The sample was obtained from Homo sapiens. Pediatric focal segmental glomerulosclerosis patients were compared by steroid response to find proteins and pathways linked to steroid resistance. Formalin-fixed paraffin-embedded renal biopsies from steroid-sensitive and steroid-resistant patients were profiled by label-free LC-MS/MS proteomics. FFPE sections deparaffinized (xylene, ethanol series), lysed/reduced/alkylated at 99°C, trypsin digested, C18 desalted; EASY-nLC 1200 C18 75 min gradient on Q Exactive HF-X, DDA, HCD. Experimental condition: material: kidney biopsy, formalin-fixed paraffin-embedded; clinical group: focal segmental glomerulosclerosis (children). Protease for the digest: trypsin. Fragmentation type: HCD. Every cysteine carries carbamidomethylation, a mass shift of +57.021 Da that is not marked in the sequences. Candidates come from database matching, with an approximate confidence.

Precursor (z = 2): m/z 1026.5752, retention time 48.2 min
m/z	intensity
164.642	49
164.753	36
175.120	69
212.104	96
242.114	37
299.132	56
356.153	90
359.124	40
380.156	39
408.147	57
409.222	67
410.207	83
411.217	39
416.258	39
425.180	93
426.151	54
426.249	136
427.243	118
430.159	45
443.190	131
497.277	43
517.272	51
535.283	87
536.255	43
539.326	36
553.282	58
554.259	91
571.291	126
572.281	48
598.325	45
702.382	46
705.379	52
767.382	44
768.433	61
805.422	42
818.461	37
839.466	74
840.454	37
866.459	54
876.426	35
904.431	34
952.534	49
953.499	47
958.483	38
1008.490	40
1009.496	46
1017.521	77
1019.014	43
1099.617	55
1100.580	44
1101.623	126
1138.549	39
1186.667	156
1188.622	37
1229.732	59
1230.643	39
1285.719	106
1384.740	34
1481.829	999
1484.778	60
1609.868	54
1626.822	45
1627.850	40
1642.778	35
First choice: SGPNSKPVVSFIAGLTAPPGR
Probability correct: 99%
Calculated mass: 2051.1164 Da
Precursor mass error: +9.5 ppm
From protein: Succinate--CoA ligase [ADP/GDP-forming] subunit alpha, mitochondrial (SUCLG1, P53597)
Taxon: Homo sapiens
Observed mass: 2051.136 Da
Termini: one end was not made by the enzyme
Fragment matches: 175.120 is y1; 426.249 is y4; 497.277 is y5; 598.325 is y6; 768.433 is y8; 839.466 is y9; 952.534 is y10; 1099.617 is y11; 1186.667 is y12; 1285.719 is y13; 1481.829 is y15; 242.114 is b3; 356.153 is b4; 443.190 is b5; 571.291 is b6; 866.459 is b9; 953.499 is b10; 1100.580 is b11; 409.222 is y4-NH3; 425.180 is b5-H2O; 553.282 is b6-H2O; 554.259 is b6-NH3; 1609.868 is b17-NH3; 805.422 is b17-NH3++; 299.132 is internal-PNS